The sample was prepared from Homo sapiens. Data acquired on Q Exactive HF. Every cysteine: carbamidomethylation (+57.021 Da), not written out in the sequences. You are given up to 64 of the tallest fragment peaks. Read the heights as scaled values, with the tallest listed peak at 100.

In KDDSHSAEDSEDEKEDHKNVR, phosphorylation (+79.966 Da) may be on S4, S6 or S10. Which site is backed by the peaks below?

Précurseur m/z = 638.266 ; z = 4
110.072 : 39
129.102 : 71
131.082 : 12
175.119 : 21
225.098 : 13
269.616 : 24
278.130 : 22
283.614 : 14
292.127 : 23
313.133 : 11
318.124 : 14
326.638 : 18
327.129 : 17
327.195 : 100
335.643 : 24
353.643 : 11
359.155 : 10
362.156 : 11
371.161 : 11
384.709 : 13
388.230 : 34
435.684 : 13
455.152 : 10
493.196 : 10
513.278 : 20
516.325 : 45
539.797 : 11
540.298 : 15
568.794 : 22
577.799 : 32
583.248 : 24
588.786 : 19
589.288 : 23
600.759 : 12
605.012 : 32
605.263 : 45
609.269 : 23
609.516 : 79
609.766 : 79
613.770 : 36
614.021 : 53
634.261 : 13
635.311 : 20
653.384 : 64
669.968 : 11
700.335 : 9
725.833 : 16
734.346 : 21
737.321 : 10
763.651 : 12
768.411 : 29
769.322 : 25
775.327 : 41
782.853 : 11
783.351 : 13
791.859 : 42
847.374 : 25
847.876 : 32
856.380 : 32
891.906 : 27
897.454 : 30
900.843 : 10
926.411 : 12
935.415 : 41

The location is S10: KDDSHSAEDS(+79.97)EDEKEDHKNVR. Fits S10, not S6: b6^2 at 335.643, b7^2 at 371.161 and b8^2 at 435.684. Judged by b5^2 at 292.127, b6^2 at 335.643 and b5 at 583.248, the fit is to S10 and not to S4.

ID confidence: 0.99
Annotated peaks: y5^2 at 327.195; y5 at 653.384; p-H3PO4^4 13C at 614.021; y4 at 516.325; y13-H3PO4^2 at 791.859; y16-H3PO4^2 at 935.415; immonium H at 110.072; p-H3PO4^4 at 613.770; y3 at 388.230; y14-H3PO4^2 at 856.380; y9^2 at 577.799; y7 at 897.454; y6 at 768.411; y15-H3PO4^2 at 891.906; b5 at 583.248; b6^2 at 335.643; b5^2 at 292.127; y9-H2O^2 at 568.794; y1 at 175.119; y12-H3PO4^2 at 734.346; y8^2 at 513.278; y10^2 at 635.311; b6-H2O^2 at 326.638; b6-NH3^2 at 327.129; b5-NH3^2 at 283.614; SH internal at 225.098; b8^2 at 435.684; y6^2 at 384.709; b7-H2O^2 at 362.156; b7^2 at 371.161; b3 at 359.155; DDSH internal at 455.152; b9^2 at 493.196